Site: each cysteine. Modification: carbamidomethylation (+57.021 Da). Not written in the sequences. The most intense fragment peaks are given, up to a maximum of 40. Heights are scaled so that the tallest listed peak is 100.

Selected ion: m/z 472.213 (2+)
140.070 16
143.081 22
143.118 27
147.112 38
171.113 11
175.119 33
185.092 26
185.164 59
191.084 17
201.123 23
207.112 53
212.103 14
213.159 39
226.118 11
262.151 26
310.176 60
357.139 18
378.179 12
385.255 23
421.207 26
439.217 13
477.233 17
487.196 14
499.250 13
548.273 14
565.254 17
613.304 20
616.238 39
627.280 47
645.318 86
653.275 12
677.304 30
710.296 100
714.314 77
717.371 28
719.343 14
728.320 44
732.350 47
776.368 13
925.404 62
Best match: QTSGMEYK
Reliability: 0.99
Chemical formula: C39H62N10O15S; Calculated monoisotopic mass: 942.4117 Da; Explained intensity: 27%; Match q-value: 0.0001; Protein match: Calnexin (CANX, P27824); Observed mass: 942.411 Da; Stretches of unproven order: Q1-T2, G4-M5
Annotated peaks: 714.314 = y6 | 310.176 = y2 | 627.280 = y5 | 616.238 = b6-H2O | 147.112 = y1 | 421.207 = y3-H2O | 357.139 = b4-NH3 | 212.103 = b2-H2O | 487.196 = b5-H2O | 439.217 = y3

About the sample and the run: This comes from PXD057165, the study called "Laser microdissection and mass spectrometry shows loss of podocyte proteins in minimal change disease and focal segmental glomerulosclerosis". Species: Homo sapiens. Recorded for this sample: material: kidney glomeruli (laser-microdissected, FFPE biopsy); clinical group: membranous nephropathy. The sample was digested using trypsin. The mass spectrometer was Q Exactive.